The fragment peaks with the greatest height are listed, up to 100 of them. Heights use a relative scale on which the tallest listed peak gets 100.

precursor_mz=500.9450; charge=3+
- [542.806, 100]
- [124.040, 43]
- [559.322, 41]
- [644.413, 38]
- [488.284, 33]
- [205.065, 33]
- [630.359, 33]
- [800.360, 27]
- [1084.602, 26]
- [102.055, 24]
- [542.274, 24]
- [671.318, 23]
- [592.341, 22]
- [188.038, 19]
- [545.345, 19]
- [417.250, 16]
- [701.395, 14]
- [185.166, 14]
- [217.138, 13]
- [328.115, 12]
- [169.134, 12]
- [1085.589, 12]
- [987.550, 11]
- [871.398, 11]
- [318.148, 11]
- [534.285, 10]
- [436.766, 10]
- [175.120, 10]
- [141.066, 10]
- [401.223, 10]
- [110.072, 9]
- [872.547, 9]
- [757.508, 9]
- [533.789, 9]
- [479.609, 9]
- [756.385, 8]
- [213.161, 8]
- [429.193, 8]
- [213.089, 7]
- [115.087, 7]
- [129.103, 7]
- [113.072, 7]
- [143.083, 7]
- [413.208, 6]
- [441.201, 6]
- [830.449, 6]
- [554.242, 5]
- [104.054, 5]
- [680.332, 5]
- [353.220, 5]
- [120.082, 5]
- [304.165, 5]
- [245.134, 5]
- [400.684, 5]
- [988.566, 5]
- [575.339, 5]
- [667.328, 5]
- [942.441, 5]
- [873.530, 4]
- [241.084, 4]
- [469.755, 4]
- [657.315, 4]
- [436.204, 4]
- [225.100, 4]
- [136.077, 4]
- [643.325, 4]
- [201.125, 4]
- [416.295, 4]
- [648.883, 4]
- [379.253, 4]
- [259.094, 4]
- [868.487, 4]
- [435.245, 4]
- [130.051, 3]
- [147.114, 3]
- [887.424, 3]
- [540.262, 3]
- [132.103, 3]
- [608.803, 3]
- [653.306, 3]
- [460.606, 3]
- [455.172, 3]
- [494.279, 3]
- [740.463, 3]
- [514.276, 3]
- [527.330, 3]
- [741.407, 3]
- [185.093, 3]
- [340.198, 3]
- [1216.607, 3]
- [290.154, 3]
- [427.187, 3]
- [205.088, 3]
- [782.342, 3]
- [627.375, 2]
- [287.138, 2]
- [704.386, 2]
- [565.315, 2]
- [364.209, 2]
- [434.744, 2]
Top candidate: GM(+15.99)IVPDDIVERLK
Certainty: confident, 99%
Formula: C65H113N17O21S | Monoisotopic mass: 1499.8018 Da | Precursor mass error: +7.6 ppm | Intensity explained: 38% | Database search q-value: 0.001 | From protein: Methylenetetrahydrofolate reductase (SAMN02745219_00964, A0A1M6DLP4) | Position in protein: 239-251 | Neutral mass: 1499.813 Da
Fragment assignments:
| m/z | ion |
|---|---|
| 102.055 | Imm-E |
| 104.054 | Imm-M |
| 129.103 | y1-H2O |
| 141.066 | b2-CH4SO |
| 147.114 | y1 |
| 205.065 | b2 |
| 290.154 | a3 |
| 318.148 | b3 |
| 328.115 | PDD internal |
| 353.220 | b4-CH4SO |
| 379.253 | y6^2 |
| 427.187 | VPDD internal |
| 436.766 | y7^2 |
| 441.201 | PDDI internal |
| 479.609 | precursor-CH4SO^3 |
| 494.279 | y8^2 |
| 514.276 | b5 |
| 527.330 | y4-H2O |
| 542.806 | y9^2 |
| 545.345 | y4 |
| 592.341 | y10^2 |
| 644.413 | y5 |
| 648.883 | y11^2 |
| 680.332 | b7-CH4SO |
| 740.463 | y6-NH3 |
| 987.550 | y8 |
| 1084.602 | y9 |

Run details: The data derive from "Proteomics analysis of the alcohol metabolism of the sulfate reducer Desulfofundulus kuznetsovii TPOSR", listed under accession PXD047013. Biological source: Desulfofundulus sp. TPOSR. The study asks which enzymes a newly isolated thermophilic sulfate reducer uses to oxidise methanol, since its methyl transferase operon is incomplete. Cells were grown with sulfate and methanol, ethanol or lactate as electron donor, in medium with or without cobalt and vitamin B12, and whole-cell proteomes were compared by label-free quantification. Experimental condition: strain: TPOSR (DSM 110707); genome: GCF_011393055.1; material: cells; treatment: methanol (20 mM) as electron donor; time: mid-exponential phase. Proteolysis was carried out with trypsin. The peptide ions were fragmented by HCD; the mass spectrometer was Orbitrap Exploris 480.